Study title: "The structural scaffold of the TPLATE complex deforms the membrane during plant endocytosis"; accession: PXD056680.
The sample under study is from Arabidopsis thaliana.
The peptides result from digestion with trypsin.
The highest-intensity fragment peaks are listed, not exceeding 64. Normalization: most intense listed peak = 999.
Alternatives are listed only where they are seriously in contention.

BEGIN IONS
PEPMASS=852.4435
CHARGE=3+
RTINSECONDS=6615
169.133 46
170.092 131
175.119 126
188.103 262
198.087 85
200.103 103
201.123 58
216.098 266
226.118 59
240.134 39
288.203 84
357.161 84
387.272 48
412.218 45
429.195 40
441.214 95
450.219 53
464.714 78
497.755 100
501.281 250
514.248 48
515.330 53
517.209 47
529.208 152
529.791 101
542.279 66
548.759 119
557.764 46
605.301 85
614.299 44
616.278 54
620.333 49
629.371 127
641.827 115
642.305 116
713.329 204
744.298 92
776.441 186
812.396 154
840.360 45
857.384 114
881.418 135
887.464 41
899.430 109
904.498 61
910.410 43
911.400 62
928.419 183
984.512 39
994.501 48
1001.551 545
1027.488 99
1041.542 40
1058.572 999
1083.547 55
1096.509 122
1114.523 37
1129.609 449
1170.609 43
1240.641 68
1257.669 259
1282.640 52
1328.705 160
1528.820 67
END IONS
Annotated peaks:
mz,ion
175.119,y1+
188.103,a2+
198.087,b2-H2O+
200.103,internal-AQ
201.123,internal-SL
216.098,b2+
226.118,internal-PQ
288.203,y2+
357.161,internal-PVC[Carbamidomethyl]
387.272,y3+
412.218,b4+
501.281,y8++
515.330,y4+
529.208,internal-PVC[Carbamidomethyl]GD
529.791,y9++
629.371,y5+
744.298,b7+
776.441,y6+
857.384,b8+
904.498,y7+
910.410,b9-H2O+
928.419,b9+
1001.551,y8+
1027.488,b10+
1041.542,y9-NH3+
1058.572,y9+
1096.509,b11-H2O+
1114.523,b11+
1129.609,y10+
1170.609,y22++
1240.641,y11-NH3+
1257.669,y11+
1328.705,y12+
1528.820,y14+
Candidate peptides:
* [Carbamidomethyl]-SAPVC[Carbamidomethyl]GDLAVSLAQAGPQFNQVLR | 25%